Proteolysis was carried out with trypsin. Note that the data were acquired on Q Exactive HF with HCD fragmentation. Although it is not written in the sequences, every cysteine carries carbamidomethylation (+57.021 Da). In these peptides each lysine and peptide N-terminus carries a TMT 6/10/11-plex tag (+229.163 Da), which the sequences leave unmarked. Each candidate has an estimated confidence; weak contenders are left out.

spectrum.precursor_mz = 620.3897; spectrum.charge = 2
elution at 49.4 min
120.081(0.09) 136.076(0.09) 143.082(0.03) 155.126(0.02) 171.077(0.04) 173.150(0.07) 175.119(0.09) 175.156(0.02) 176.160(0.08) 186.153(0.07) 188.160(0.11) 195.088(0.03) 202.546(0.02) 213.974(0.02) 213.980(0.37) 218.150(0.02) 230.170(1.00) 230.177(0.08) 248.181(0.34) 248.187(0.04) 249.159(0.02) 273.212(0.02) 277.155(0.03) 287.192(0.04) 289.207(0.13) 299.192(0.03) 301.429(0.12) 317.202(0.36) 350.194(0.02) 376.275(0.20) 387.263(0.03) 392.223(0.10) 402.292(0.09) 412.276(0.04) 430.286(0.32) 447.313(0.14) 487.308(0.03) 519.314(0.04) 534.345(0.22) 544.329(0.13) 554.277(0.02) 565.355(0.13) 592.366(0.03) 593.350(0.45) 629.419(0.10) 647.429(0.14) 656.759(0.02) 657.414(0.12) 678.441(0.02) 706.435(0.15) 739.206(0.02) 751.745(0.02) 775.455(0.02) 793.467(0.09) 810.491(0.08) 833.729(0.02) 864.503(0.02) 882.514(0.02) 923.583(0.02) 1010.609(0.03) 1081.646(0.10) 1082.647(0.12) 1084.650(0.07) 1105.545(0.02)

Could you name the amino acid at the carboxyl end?
Lysine, symbol K.

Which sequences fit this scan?
1) SLYLSAK 0.99

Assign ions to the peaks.
y(1) 376.275, y(2) 447.313, y(3) 534.345, y(4) 647.429, y(5) 810.491, y(6) 923.583, b(1) 317.202, b(2) 430.286, b(3) 593.350, b(4) 706.435, b(5) 793.467, b(6) 864.503, y(4)-18 629.419, b(2)-18 412.276, b(5)-18 775.455, a(1) 289.207, a(2) 402.292, a(3) 565.355, a(4) 678.441, internal LY-28 249.159, internal LY 277.155, immonium Y 136.076, whole tag 230.170

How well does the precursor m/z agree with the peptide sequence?
Using the theoretical m/z of 620.3893, one obtains an error of +0.7 ppm.

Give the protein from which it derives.
Myotubularin-related protein 13 (Sbf2, E9PXF8), residues 683 to 689.

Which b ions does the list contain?
b1, b2, b3, b4, b5 and b6.